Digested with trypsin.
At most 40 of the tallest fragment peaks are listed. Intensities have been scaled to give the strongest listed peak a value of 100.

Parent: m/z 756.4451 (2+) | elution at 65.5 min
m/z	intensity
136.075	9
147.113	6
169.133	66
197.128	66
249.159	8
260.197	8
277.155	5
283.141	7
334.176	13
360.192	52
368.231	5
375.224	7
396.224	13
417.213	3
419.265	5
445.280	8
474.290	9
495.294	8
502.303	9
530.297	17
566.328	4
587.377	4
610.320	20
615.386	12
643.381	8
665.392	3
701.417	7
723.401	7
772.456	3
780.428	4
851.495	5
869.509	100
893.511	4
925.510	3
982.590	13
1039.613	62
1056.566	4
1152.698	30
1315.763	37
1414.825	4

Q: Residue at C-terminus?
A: Lysine (K).

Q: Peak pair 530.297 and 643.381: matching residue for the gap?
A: The distance between the peaks is 113.084, which fits the residue mass of leucine or isoleucine (L/I), 113.084.

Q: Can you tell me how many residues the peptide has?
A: Peptide length = 14 residues.

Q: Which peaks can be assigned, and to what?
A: 147.113 is y1, 260.197 is y2, 375.224 is y3, 474.290 is y4, 587.377 is y5, 701.417 is y6, 772.456 is y7, 869.509 is y8, 982.590 is y9, 1039.613 is y10, 1152.698 is y11, 1315.763 is y12, 1414.825 is y13, 197.128 is b2, 360.192 is b3, 530.297 is b5, 643.381 is b6, 925.510 is b9, 851.495 is y8-H2O, 169.133 is a2, 502.303 is a5, 615.386 is a6, 249.159 is internal YL-CO, 277.155 is internal YL, 283.141 is internal PAN, 334.176 is internal YLG, 396.224 is internal LPAN, 495.294 is internal PANLV, 610.320 is internal PANLVD, 136.075 is imm. Y

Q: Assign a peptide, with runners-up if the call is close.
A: PVYLGLPANLVDLK
Estimated probability: 99%

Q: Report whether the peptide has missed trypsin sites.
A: None were missed.

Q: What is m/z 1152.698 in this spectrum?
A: It is y11 at m/z 1152.698: the last 11 residues (LGLPANLVDLK), charge 1+.